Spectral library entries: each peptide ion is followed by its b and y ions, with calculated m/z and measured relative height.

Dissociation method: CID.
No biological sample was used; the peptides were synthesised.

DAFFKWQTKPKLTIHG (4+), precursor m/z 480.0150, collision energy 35
577.663 = 100.0 y14+++
187.071 = 9.8 b2
654.875 = 4.8 y11++
497.806 = 4.5 y9++
334.140 = 3.4 b3
462.224 = 3.2 b7++
689.369 = 3.2 b11++
614.674 = 3.0 b15+++
561.835 = 2.1 y10++
528.640 = 2.1 y13+++
718.922 = 1.8 y12++
270.661 = 1.8 y5++
601.342 = 1.6 y15+++
383.235 = 1.6 y7++
427.230 = 1.6 y4
436.919 = 1.5 y11+++
213.098 = 1.4 y2
447.282 = 1.3 y8++
765.462 = 1.3 y7
540.314 = 1.2 y5
531.293 = 0.9 b13+++
568.987 = 0.9 b14+++
609.303 = 0.9 b5
625.322 = 0.9 b10++
298.524 = 0.7 y8+++
326.182 = 0.5 y3
417.217 = 0.5 b10+++
668.409 = 0.5 y6
398.195 = 0.4 b6++
332.206 = 0.2 y9+++
795.382 = 0.2 b6
214.119 = 0.2 y4++
223.475 = 0.2 y6+++
305.155 = 0.2 b5++
792.456 = 0.2 y13++
796.435 = 0.1 b13++
481.208 = 0.1 b4
994.604 = 0.1 y9
893.557 = 0.1 y8
1152.584 = 0.1 b9
923.441 = 0.1 b7
901.509 = 0.1 y15++
921.507 = 0.1 b15++
1024.489 = 0.1 b8
1249.636 = 0.1 b10

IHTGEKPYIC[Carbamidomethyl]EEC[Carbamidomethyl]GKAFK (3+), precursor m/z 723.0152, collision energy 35
958.948 = 100.0 y16++
908.424 = 28.6 y15++
702.818 = 17.6 y11++
251.150 = 14.0 b2
1010.966 = 11.8 b17++
1128.481 = 6.7 y9
815.392 = 5.8 y13++
751.344 = 5.5 y12++
839.408 = 3.7 y7
666.357 = 3.6 b6
901.914 = 3.2 b15++
664.819 = 3.1 b11++
968.451 = 3.0 y8
621.286 = 2.8 y10++
365.218 = 2.6 y3
600.298 = 2.5 b10++
352.198 = 2.3 b3
520.282 = 1.9 b9++
937.432 = 1.9 b16++
294.181 = 1.8 y2
1501.681 = 1.7 y12
550.335 = 1.7 y5
538.262 = 1.6 b5
1039.557 = 1.5 b9
837.866 = 1.2 b14++
809.355 = 1.1 b13++
926.473 = 1.0 b8
493.313 = 0.9 y4
484.729 = 0.9 y8++
409.219 = 0.8 b4
763.410 = 0.7 b7
420.208 = 0.5 y7++
1241.565 = 0.5 y10
382.208 = 0.4 b7++
1404.629 = 0.3 y11
1328.630 = 0.3 b11
275.671 = 0.2 y5++
1199.588 = 0.2 b10
205.113 = 0.2 b4++
1629.776 = 0.1 y13

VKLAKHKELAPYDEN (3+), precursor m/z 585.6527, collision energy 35
559.856 = 100.0 b10++
811.949 = 98.9 b14++
747.427 = 68.3 b13++
764.394 = 38.1 y13++
689.914 = 28.9 b12++
821.368 = 20.4 y7
637.246 = 15.2 y5
524.337 = 13.7 b9++
228.171 = 9.6 b2
708.284 = 6.1 y6
608.286 = 5.9 y10++
608.382 = 5.9 b11++
540.194 = 4.8 y4
540.387 = 4.8 b5
707.852 = 4.3 y12++
828.441 = 3.7 y14++
341.255 = 3.7 b3
805.541 = 3.5 b7
377.130 = 3.2 y3
262.103 = 3.1 y2
403.274 = 2.2 b7++
467.795 = 2.0 b8++
412.292 = 1.6 b4
1118.704 = 1.0 b10
339.227 = 0.7 b6++
677.446 = 0.7 b6
1047.667 = 0.5 b9
950.410 = 0.4 y8
1215.564 = 0.3 y10
1215.757 = 0.3 b11
1078.505 = 0.3 y9
934.583 = 0.2 b8
171.131 = 0.1 b3++
1414.696 = 0.1 y12

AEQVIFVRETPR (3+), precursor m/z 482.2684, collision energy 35
622.859 = 100.0 y10++
558.830 = 59.4 y9++
509.296 = 44.3 y8++
452.754 = 28.6 y7++
201.087 = 19.4 b2
329.146 = 12.9 b3
329.685 = 12.9 y5++
428.214 = 8.7 b4
472.272 = 6.8 b8++
379.219 = 6.5 y6++
541.298 = 6.2 b5
687.380 = 2.5 y11++
688.366 = 2.5 b6
502.262 = 2.0 y4
272.172 = 1.9 y2
587.317 = 1.2 b10++
373.219 = 1.1 y3
635.843 = 1.0 b11++
536.793 = 1.0 b9++
787.435 = 0.9 b7
175.119 = 0.5 y1
187.113 = 0.3 y3++

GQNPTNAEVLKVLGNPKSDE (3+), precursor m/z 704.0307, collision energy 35
963.002 = 100.0 y18++
905.981 = 87.8 y17++
746.332 = 9.9 y7
857.455 = 5.8 y16++
300.130 = 4.2 b3
682.880 = 4.0 b13++
683.311 = 4.0 b7
749.909 = 3.7 y14++
859.416 = 3.4 y8
982.016 = 3.1 b19++
649.869 = 3.0 y12++
575.267 = 2.5 y5
714.391 = 2.3 y13++
806.931 = 1.9 y15++
924.502 = 1.8 b18++
600.335 = 1.6 y11++
689.310 = 1.4 y6
543.793 = 1.4 y10++
880.986 = 1.4 b17++
958.484 = 1.2 y9
626.338 = 1.0 b12++
576.804 = 1.0 b11++
612.274 = 0.8 b6
812.353 = 0.6 b8
1024.506 = 0.5 b10
911.422 = 0.5 b9
479.746 = 0.4 y9++
711.391 = 0.4 b14++
430.211 = 0.3 y8++
498.231 = 0.3 b5
397.183 = 0.3 b4
816.939 = 0.2 b16++
350.119 = 0.2 y3
1086.579 = 0.2 y10
478.214 = 0.2 y4
263.087 = 0.1 y2
1199.663 = 0.1 y11
345.159 = 0.1 y6++
1152.601 = 0.1 b11
373.669 = 0.1 y7++
1251.669 = 0.1 b12
1298.731 = 0.1 y12
1535.818 = 0.1 b15
1364.753 = 0.1 b13
288.137 = 0.1 y5++

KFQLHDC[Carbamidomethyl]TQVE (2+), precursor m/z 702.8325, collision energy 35
629.306 = 100.0 b10++
579.772 = 40.8 b9++
654.372 = 9.6 b5
769.399 = 8.1 b6
888.352 = 6.5 y7
1158.536 = 5.8 b9
1030.477 = 4.9 b8
517.313 = 4.5 b4
1001.436 = 3.9 y8
565.251 = 3.0 y9++
1276.563 = 3.0 y10
636.266 = 3.0 y5
929.430 = 2.9 b7
1129.494 = 2.9 y9
638.785 = 2.2 y10++
515.742 = 1.7 b8++
247.129 = 1.6 y2
276.171 = 1.5 b2
404.229 = 1.5 b3
751.293 = 1.5 y6
375.187 = 0.8 y3
476.235 = 0.8 y4
501.221 = 0.5 y8++
465.219 = 0.4 b7++
1257.604 = 0.4 b10
385.203 = 0.2 b6++
444.679 = 0.1 y7++

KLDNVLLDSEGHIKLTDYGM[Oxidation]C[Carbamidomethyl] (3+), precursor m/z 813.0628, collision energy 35
1130.070 = 100.0 b20++
946.510 = 56.0 b17++
1028.042 = 50.8 b18++
1098.501 = 37.5 y19++
661.196 = 36.6 y5
661.341 = 36.6 b12++
1056.552 = 32.7 b19++
1155.043 = 32.7 y20++
888.996 = 28.6 b16++
781.930 = 27.8 b14++
911.520 = 24.6 b8
1003.422 = 22.0 y8
717.883 = 20.3 b13++
763.834 = 18.4 y13++
1040.988 = 18.1 y18++
796.493 = 17.3 b7
934.432 = 16.5 y16++
683.409 = 14.7 b6
546.169 = 13.7 y4
762.243 = 12.4 y6
1127.594 = 11.6 b10
838.473 = 11.4 b15++
1116.506 = 11.3 y9
875.327 = 11.0 y7
383.105 = 9.1 y3
655.797 = 8.5 y11++
326.084 = 8.3 y2
627.286 = 7.3 y10++
570.325 = 7.0 b5
1184.616 = 6.8 b11
720.318 = 6.8 y12++
357.213 = 6.5 b3
877.890 = 5.9 y15++
1434.759 = 5.3 b13
983.966 = 5.1 y17++
1321.675 = 3.3 b12
1310.587 = 2.7 y11
998.552 = 2.7 b9
1253.565 = 2.7 y10
558.757 = 2.2 y9++
471.256 = 2.0 b4
821.348 = 1.9 y14++
564.301 = 1.6 b10++
502.215 = 1.4 y8++
342.208 = 1.4 b6++
1526.661 = 1.3 y13
242.186 = 1.2 b2
456.263 = 0.9 b8++
1641.688 = 0.4 y14
1754.772 = 0.3 y15
1439.629 = 0.2 y12
1562.854 = 0.1 b14
1867.856 = 0.1 y16
1776.985 = 0.1 b16

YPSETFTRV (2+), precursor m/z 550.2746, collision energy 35
468.743 = 100.0 y8++
375.235 = 48.6 y3
839.426 = 43.8 y7
491.735 = 40.8 b8++
522.303 = 38.9 y4
623.351 = 26.3 y5
261.123 = 16.8 b2
477.198 = 12.5 b4
752.394 = 10.6 y6
936.479 = 9.4 y8
420.217 = 2.8 y7++
982.463 = 2.4 b8
348.155 = 2.2 b3
274.187 = 2.2 y2
578.246 = 1.8 b5
725.314 = 1.4 b6
312.179 = 0.9 y5++
826.362 = 0.3 b7

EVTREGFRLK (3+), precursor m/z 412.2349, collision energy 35
310.698 = 100.0 y5++
503.793 = 97.6 y8++
544.796 = 54.2 b9++
553.327 = 21.3 y9++
453.269 = 15.5 y7++
563.366 = 12.3 y4
147.113 = 7.2 y1
620.388 = 7.1 y5
282.187 = 5.3 y4++
229.118 = 4.8 b2
615.310 = 4.3 b5
416.298 = 3.8 y3
486.267 = 3.6 b4
336.669 = 3.1 b6++
260.197 = 3.0 y2
488.254 = 2.3 b8++
375.219 = 2.1 y6++
330.166 = 1.3 b3
749.430 = 1.1 y6
208.653 = 0.4 y3++
672.331 = 0.2 b6

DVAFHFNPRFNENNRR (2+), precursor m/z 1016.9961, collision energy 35
831.378 = 100.0 b7
559.306 = 42.7 y4
949.460 = 38.8 y7
570.267 = 36.2 b5
717.336 = 35.6 b6
688.349 = 27.6 y5
331.220 = 19.0 y2
851.890 = 14.5 b14++
601.810 = 12.3 y9++
928.431 = 8.9 b8
673.325 = 7.3 b11++
445.263 = 7.2 y3
802.391 = 7.2 y6
800.896 = 5.7 y12++
732.366 = 2.6 y11++
616.304 = 1.6 b10++

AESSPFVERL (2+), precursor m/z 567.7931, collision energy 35
760.435 = 100.0 y6
934.499 = 64.7 y8
502.246 = 32.8 b9++
380.721 = 25.9 y6++
417.246 = 25.1 y3
201.087 = 24.4 b2
847.383 = 23.3 b8
847.467 = 23.3 y7
288.119 = 19.4 b3
288.203 = 19.4 y2
467.753 = 16.6 y8++
375.151 = 13.6 b4
516.314 = 9.6 y4
718.341 = 8.0 b7
424.237 = 6.1 y7++
663.382 = 5.6 y5
532.275 = 3.4 y9++
619.272 = 2.9 b6
472.204 = 2.9 b5
1003.484 = 1.7 b9
332.195 = 1.0 y5++
1063.542 = 0.1 y9

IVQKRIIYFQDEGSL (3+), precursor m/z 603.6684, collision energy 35
839.452 = 100.0 b14++
795.936 = 47.0 b13++
767.425 = 44.7 b12++
702.904 = 27.2 b11++
645.390 = 7.2 b10++
426.295 = 4.8 b7++
581.361 = 3.0 b9++
507.827 = 2.9 b8++
520.225 = 2.8 y5
219.134 = 2.8 y2
276.155 = 2.0 y3
798.923 = 1.5 y13++
958.415 = 1.4 y8
405.198 = 1.2 y4
848.457 = 1.1 y14++
648.284 = 1.0 y6
795.352 = 1.0 y7
213.160 = 0.8 b2
341.218 = 0.8 b3
369.753 = 0.7 b6++
469.313 = 0.5 b4
851.583 = 0.4 b7
734.893 = 0.3 y12++
738.498 = 0.3 b6
1014.646 = 0.2 b8
625.414 = 0.2 b5
670.846 = 0.1 y11++
235.160 = 0.1 b4++
313.211 = 0.1 b5++
1071.499 = 0.1 y9
1161.714 = 0.1 b9
1289.773 = 0.1 b10
1590.864 = 0.1 b13

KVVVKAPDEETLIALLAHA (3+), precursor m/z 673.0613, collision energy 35
945.041 = 100.0 y18++
895.507 = 77.6 y17++
896.035 = 77.6 b17++
595.356 = 70.3 y6
708.440 = 67.5 y7
655.372 = 66.6 b12++
711.914 = 41.4 b13++
747.432 = 36.7 b14++
524.319 = 35.8 y5
803.974 = 34.0 b15++
860.516 = 23.4 b16++
598.830 = 20.8 b11++
411.235 = 20.3 y4
411.266 = 20.3 y8++
821.524 = 18.7 y8
426.307 = 16.6 b4
845.972 = 15.9 y16++
922.572 = 12.0 y9
227.114 = 11.4 y2
625.440 = 11.1 b6
298.151 = 11.1 y3
298.182 = 11.1 y6++
548.306 = 10.6 b10++
796.438 = 9.6 y15++
554.402 = 7.9 b5
732.391 = 7.8 y14++
1392.737 = 7.1 y13
590.832 = 7.0 y11++
419.263 = 5.7 b8++
837.519 = 5.5 b8
327.239 = 5.3 b3
1180.657 = 4.8 y11
228.171 = 4.7 b2
696.872 = 4.7 y13++
1095.604 = 4.6 b10
966.562 = 3.8 b9
1051.615 = 3.8 y10
1463.774 = 3.2 y14
526.311 = 3.1 y10++
1196.652 = 2.3 b11
483.785 = 2.0 b9++
1309.736 = 1.8 b12
354.724 = 1.3 y7++
1295.684 = 1.3 y12
648.346 = 0.8 y12++
964.564 = 0.7 b18++
722.492 = 0.6 b7
1591.869 = 0.5 y15
313.223 = 0.4 b6++
1493.857 = 0.3 b14
1422.820 = 0.1 b13